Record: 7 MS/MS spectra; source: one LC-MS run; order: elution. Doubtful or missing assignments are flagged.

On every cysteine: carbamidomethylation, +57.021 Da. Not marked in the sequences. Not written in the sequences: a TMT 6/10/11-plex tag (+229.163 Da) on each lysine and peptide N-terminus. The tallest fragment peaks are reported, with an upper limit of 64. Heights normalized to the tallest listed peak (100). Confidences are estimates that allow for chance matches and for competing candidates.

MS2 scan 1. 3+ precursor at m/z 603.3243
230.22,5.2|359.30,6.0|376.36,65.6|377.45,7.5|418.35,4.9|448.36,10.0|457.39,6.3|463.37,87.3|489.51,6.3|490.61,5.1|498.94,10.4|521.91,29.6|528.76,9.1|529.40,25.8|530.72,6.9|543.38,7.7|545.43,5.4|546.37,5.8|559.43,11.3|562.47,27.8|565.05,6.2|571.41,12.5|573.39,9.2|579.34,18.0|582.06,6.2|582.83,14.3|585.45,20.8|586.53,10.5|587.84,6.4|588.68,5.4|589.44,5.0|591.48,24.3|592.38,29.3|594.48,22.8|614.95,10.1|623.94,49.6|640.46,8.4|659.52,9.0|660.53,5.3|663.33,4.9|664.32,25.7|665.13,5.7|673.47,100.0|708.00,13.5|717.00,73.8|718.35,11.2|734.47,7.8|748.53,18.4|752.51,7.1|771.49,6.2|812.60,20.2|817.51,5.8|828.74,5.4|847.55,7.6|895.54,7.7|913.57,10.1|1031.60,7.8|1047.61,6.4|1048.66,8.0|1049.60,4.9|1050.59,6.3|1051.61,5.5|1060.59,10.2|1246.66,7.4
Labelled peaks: 376.36 (y1), 463.37 (y2), 562.47 (y3), 748.53 (y5), 498.94 (y7^2+), 640.46 (y10^2+), 529.40 (b3), 812.60 (b6), 913.57 (b7), 457.39 (b7^2+), 1060.59 (b8), 559.43 (b9^2+), 1246.66 (b10), 623.94 (b10^2+), 673.47 (b11^2+), 717.00 (b12^2+), 359.30 (y1-NH3), 545.43 (y3-NH3), 752.51 (y12-H2O^2+), 521.91 (b8-H2O^2+), 614.95 (b10-H2O^2+), 664.32 (b11-H2O^2+), 708.00 (b12-H2O^2+), 448.36 (y6^2+ or b7-H2O^2+), 377.45 (y1 13C)
Shortlist:
- GQNPN(+0.98)ATFGEVSK [90%]
Mass error: -0.4 ppm

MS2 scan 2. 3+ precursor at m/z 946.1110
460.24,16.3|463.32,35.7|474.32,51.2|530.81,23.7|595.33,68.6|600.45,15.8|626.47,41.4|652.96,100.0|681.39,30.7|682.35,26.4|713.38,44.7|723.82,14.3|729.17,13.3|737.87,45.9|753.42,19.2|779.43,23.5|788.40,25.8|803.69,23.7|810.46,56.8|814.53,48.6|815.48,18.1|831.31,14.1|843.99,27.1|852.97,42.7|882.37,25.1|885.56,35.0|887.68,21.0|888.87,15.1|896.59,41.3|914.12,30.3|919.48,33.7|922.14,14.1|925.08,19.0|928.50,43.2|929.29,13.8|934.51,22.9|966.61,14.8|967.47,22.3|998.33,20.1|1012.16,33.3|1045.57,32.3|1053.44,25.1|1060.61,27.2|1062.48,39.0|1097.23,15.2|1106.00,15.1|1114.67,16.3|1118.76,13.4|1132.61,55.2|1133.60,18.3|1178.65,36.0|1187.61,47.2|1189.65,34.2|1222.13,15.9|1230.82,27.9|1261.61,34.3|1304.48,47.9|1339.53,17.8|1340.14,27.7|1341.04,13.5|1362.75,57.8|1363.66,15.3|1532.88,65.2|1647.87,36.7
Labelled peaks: 463.32 (y2), 626.47 (y3), 713.38 (y4), 814.53 (y5), 885.56 (y6), 1045.57 (y7), 1132.61 (y8), 1261.61 (y9), 1362.75 (y10), 1532.88 (y12), 1647.87 (y13), 753.42 (b4), 810.46 (b5), 474.32 (b6^2+), 1060.61 (b7), 530.81 (b7^2+), 1189.65 (b8), 595.33 (b8^2+), 652.96 (b9^2+), 681.39 (b10^2+), 737.87 (b11^2+), 788.40 (b12^2+), 852.97 (b13^2+), 896.59 (b14^2+), 1012.16 (b16^2+), 1062.48 (b17^2+), 1106.00 (b18^2+), 1187.61 (b19^2+), 1114.67 (y8-H2O), 779.43 (b12-H2O^2+), 843.99 (b13-H2O^2+), 887.68 (b14-H2O^2+), 967.47 (b15-H2O^2+), 1053.44 (b17-H2O^2+), 1097.23 (b18-H2O^2+), 1178.65 (b19-H2O^2+), 1222.13 (b20-H2O^2+), 815.48 (y5 13C), 1133.60 (y8 13C), 1363.66 (y10 13C)
Shortlist:
- CYEAGHLEN(+0.98)GITESCATSYSK [95%]
Mass error: +0.5 ppm

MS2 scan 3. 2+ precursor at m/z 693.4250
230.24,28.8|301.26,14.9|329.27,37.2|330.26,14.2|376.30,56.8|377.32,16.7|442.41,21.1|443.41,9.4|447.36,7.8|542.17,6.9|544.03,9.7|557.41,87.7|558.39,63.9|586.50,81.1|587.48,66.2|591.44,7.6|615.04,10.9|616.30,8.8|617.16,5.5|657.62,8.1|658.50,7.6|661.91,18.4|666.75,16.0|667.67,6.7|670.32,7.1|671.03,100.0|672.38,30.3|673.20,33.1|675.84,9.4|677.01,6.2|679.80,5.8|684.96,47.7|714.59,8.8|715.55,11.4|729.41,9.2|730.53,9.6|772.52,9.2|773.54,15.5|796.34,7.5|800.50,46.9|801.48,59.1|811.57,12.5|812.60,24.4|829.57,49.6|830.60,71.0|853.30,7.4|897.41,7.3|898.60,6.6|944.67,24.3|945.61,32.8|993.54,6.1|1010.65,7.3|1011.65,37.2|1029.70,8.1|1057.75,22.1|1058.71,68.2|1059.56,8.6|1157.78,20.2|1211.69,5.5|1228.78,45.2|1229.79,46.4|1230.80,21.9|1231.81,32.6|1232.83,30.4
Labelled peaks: 376.30 (y1), 586.50 (y3), 657.62 (y4), 714.59 (y5), 829.57 (y6), 944.67 (y7), 1057.75 (y8), 329.27 (b1), 442.41 (b2), 557.41 (b3), 672.38 (b4), 729.41 (b5), 800.50 (b6), 897.41 (b7), 1010.65 (b8), 811.57 (y6-H2O), 812.60 (y6-NH3), 301.26 (a1), 772.52 (a6), 377.32 (y1 13C)
Shortlist:
- VLDS(+27.99)GAPIK [90%]
Mass error: +1.6 ppm

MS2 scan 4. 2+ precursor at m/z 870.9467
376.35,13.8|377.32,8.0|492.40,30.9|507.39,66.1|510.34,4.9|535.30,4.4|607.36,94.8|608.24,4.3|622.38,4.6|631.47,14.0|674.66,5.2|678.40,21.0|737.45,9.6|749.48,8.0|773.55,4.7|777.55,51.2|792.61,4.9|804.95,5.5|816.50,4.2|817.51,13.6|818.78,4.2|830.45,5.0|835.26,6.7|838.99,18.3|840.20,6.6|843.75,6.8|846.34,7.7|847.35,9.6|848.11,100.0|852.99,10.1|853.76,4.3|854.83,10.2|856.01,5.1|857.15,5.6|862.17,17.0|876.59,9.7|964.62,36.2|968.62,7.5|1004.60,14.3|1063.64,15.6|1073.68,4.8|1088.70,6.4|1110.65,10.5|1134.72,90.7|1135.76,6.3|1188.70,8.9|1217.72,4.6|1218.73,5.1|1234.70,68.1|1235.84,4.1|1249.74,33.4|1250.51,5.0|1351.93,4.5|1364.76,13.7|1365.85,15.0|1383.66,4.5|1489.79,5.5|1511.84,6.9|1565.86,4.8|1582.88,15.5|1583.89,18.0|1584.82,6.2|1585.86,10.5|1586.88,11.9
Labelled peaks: 376.35 (y1), 507.39 (y2), 622.38 (y3), 737.45 (y4), 964.62 (y6), 1063.64 (y7), 1134.72 (y8), 1249.74 (y9), 1364.76 (y10), 377.32 (b1), 492.40 (b2), 607.36 (b3), 678.40 (b4), 777.55 (b5), 876.59 (b6), 1004.60 (b7), 1234.70 (b9), 1365.85 (b10), 1217.72 (b9-NH3), 749.48 (a5), 862.17 (prec-H2O^2+), 608.24 (b3 13C), 1135.76 (y8 13C), 1235.84 (b9 13C)
Shortlist:
- FDDAVVQS(+27.99)DMK [90%]
Mass error: -1.0 ppm

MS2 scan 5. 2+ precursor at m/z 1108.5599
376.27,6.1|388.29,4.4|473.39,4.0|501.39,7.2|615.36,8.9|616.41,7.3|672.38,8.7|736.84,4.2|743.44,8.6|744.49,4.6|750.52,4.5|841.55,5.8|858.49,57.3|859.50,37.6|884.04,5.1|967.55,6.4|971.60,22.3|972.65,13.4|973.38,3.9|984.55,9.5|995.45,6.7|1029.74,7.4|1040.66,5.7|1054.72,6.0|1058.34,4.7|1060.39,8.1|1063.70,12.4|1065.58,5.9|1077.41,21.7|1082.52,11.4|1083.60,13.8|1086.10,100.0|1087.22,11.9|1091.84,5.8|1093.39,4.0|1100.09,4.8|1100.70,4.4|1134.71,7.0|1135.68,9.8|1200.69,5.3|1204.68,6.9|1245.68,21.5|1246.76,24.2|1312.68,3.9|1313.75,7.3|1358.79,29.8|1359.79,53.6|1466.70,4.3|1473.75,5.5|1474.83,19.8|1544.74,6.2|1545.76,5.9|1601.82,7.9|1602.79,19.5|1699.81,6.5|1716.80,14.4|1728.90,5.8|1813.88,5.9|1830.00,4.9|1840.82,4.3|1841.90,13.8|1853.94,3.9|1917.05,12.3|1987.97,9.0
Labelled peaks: 376.27 (y1), 750.52 (y4), 967.55 (y6), 1082.52 (y7), 1245.68 (y8), 1358.79 (y9), 1473.75 (y10), 1544.74 (y11), 1601.82 (y12), 388.29 (b2), 501.39 (b3), 615.36 (b4), 672.38 (b5), 743.44 (b6), 858.49 (b7), 971.60 (b8), 1134.71 (b9), 1466.70 (b12), 1840.82 (b15), 1065.58 (y7-NH3), 841.55 (b7-NH3), 473.39 (a3), 1699.81 (a14), 744.49 (b6 13C), 859.50 (b7 13C), 972.65 (b8 13C), 1545.76 (y11 13C)
Shortlist:
- ASLNGADIYS(+27.99)GCCTLK [80%]

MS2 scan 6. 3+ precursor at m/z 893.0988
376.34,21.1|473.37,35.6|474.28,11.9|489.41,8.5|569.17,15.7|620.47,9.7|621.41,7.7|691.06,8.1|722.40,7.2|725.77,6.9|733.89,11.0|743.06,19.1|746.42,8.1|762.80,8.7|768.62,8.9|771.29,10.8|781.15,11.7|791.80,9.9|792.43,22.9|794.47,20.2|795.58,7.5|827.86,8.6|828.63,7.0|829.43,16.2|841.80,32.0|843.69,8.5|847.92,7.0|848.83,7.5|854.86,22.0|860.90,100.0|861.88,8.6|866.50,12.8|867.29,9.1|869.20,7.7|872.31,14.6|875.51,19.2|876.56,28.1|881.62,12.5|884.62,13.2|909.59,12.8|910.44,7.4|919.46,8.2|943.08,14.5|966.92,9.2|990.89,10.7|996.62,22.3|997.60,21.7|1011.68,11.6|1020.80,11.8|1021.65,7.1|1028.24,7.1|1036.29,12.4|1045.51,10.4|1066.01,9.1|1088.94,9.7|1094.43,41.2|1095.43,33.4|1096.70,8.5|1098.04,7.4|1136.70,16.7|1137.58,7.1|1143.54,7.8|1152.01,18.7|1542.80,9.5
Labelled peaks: 376.34 (y1), 473.37 (y2), 620.47 (y3), 794.47 (y5), 909.59 (y6), 996.62 (y7), 990.89 (y16^2+), 1098.04 (y18^2+), 884.62 (b6), 1136.70 (b8), 691.06 (b10^2+), 841.80 (b13^2+), 866.50 (b6-H2O), 743.06 (b12-H3PO4^2+), 860.90 (prec-H3PO4^3+), 474.28 (y2 13C), 795.58 (y5 13C), 910.44 (y6 13C), 1137.58 (b8 13C)
Shortlist:
- SS(+79.97)TISVHDPFSDVSDSSFPK [45%]
- S(+79.97)STISVHDPFSDVSDSSFPK [20%]
- SST(+79.97)ISVHDPFSDVSDSSFPK [15%]
- SSTIS(+79.97)VHDPFSDVSDSSFPK [15%]
Positional isomers that this scan does not fully resolve.

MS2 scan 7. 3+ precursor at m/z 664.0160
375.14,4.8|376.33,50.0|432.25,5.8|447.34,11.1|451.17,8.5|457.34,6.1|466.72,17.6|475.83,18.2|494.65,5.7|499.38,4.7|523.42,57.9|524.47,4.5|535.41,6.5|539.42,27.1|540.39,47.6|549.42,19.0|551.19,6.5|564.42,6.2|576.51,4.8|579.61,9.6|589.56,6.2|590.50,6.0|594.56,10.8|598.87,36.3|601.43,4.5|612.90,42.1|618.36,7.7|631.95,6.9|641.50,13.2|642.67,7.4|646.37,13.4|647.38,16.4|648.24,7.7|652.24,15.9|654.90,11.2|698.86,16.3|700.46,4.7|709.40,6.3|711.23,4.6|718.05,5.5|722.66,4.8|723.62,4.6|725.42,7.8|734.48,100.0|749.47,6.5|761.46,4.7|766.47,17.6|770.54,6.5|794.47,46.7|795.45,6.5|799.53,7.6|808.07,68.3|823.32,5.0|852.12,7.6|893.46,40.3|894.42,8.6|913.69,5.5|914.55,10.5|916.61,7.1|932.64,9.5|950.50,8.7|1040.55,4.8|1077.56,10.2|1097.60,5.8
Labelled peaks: 376.33 (y1), 523.42 (y2), 594.56 (y3), 709.40 (y4), 766.47 (y5), 913.69 (y6), 631.95 (y9^2+), 799.53 (b6), 914.55 (b7), 1077.56 (b8), 612.90 (b9^2+), 641.50 (b10^2+), 698.86 (b11^2+), 734.48 (b12^2+), 808.07 (b13^2+), 749.47 (y5-NH3), 725.42 (b12-H2O^2+), 700.46 (a5), 524.47 (y2 13C)
Shortlist:
- LAN(+0.98)QAADYFGDAFK [65%]
- LANQ(+0.98)AADYFGDAFK [25%]
Positional isomers that this scan does not fully resolve.

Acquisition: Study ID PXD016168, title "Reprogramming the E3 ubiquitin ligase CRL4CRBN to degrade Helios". The material is from Homo sapiens. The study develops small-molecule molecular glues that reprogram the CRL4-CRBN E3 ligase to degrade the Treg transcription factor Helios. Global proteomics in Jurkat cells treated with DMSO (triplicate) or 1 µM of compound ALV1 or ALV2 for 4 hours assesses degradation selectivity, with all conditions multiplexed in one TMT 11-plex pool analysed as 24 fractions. Protein cleavage by trypsin. Mass spectrometer Orbitrap Fusion Lumos, fragmentation CID. Fragments were measured at unit resolution, so match them within 0.5 m/z.